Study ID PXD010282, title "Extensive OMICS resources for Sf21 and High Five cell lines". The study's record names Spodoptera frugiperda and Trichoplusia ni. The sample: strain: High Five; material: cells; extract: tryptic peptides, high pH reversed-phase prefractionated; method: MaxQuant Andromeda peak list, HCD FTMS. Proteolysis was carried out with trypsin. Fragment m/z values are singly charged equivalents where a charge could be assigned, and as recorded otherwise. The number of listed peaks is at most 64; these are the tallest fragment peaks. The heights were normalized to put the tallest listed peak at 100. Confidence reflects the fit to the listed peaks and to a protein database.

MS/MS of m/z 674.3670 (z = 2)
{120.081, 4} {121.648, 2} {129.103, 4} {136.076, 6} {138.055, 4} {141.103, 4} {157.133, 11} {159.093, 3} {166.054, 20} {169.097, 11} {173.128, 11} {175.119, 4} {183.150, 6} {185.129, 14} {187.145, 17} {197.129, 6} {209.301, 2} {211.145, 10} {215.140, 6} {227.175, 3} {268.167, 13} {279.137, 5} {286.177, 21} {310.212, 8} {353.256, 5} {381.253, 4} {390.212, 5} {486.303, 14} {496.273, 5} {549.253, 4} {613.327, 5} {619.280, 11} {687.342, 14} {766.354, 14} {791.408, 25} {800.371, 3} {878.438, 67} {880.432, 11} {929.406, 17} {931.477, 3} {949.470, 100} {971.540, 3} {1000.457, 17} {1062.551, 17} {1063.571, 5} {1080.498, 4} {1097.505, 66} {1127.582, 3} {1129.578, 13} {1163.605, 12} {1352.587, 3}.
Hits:
  ALTLASSW[Dioxidation]PLTR: 0.90
Modified residues: dioxidation on W8
Theoretical neutral mass: 1346.7194 Da
Precursor error: +0.0 ppm
Explained intensity: 57%
Bond coverage: 7 of 11
Fragment ions:
* 157.133 = a2
* 159.093 = imm. W
* 175.119 = y1
* 183.150 = PL-CO internal
* 185.129 = b2
* 187.145 = LT-CO internal
* 197.129 = LT-H2O internal
* 211.145 = PL internal
* 215.140 = LT internal
* 268.167 = b3-H2O
* 286.177 = b3
* 381.253 = b4-H2O
* 486.303 = y4
* 687.342 = y5-NH3
* 791.408 = y6
* 878.438 = y7
* 931.477 = y8-H2O
* 949.470 = y8
* 1062.551 = y9
* 1163.605 = y10